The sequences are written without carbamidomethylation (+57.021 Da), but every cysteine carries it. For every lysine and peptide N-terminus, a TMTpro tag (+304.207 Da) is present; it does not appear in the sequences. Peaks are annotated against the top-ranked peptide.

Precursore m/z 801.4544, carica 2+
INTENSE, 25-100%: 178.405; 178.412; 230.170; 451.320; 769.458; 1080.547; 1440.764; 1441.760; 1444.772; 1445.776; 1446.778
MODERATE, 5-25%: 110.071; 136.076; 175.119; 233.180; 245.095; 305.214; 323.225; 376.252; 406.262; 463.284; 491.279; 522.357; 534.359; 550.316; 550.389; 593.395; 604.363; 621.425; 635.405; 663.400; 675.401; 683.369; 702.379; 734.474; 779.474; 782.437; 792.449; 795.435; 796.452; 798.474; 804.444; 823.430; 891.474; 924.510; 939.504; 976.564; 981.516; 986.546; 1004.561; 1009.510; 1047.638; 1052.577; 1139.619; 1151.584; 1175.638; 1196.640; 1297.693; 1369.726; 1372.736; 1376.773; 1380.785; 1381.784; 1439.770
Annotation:
305.214  whole tag
406.262  b_1
451.320  y_1
463.284  b_2
522.357  y_2
550.316  b_3
593.395  y_3
635.405  a_4
663.400  b_4
779.474  y_4
792.449  precursor-H2O 2+
795.435  a_5
823.430  b_5
939.504  y_5
981.516  a_6
1009.510  b_6
1080.547  b_7
1139.619  y_7
1151.584  b_8
1196.640  y_8
Sequence: TGSICWAAK
ID confidence: very strong, 99%
PTMs: only the fixed ones
Chemical formula: C59[13C]14H118N14[15N]4O19S
Calculated mass: 1600.8892 Da
Precursor error: +3.1 ppm
Bond coverage: 8 of 8
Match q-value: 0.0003
Protein match: Dolichyl-diphosphooligosaccharide--protein glycosyltransferase subunit STT3A (STT3A, P46977)
Location: 189-197
Order taken from the database: none

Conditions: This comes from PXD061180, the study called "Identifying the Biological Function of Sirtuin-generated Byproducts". organism=Homo sapiens. Sample conditions: strain: HCT116; material: cell lysate; extract: soluble fraction after 48-58 °C heat gradient; multiplexed treatments: water control, O-acetyl-ADP-ribose, ADP-ribose, nicotinamide, NAD, AMP (1 mM each). Protease used: trypsin. MS/MS on Orbitrap Fusion Lumos, fragmentation by HCD.